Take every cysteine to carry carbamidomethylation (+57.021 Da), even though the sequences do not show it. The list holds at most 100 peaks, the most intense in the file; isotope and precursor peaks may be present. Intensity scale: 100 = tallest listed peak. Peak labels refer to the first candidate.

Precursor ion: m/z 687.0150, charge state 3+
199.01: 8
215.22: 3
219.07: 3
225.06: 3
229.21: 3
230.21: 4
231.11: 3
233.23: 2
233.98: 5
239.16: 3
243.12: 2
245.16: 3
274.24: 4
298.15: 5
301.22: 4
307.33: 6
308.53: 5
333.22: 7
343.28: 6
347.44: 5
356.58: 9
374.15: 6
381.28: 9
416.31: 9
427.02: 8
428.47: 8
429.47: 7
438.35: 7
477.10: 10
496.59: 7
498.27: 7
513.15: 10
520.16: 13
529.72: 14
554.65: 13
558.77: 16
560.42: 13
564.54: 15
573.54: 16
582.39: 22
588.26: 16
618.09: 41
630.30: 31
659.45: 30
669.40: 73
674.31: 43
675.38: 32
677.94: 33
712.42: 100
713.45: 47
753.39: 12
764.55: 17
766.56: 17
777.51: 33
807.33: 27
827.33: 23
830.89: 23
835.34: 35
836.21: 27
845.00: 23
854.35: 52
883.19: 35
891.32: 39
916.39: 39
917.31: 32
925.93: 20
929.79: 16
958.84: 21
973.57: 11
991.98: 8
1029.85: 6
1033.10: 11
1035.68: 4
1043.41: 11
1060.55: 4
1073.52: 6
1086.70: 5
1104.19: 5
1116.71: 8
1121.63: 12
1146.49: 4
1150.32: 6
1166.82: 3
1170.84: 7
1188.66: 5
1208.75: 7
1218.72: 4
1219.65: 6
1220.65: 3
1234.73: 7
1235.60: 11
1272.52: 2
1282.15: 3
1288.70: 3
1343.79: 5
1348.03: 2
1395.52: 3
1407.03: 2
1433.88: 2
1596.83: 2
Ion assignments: -
Proposed peptides: unassigned

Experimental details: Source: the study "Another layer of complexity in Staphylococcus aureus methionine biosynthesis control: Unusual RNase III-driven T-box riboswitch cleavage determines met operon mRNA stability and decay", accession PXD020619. The sample originates from Staphylococcus aureus subsp. aureus str. Newman. Recorded for this sample: strain: Newman; material: cells; medium: chemically defined medium without methionine; treatment: methionine addition after methionine deprivation; dose: 10 mM methionine. The peptides come from proteins digested with trypsin. Low-resolution MS/MS; allow 0.5 m/z on fragment masses.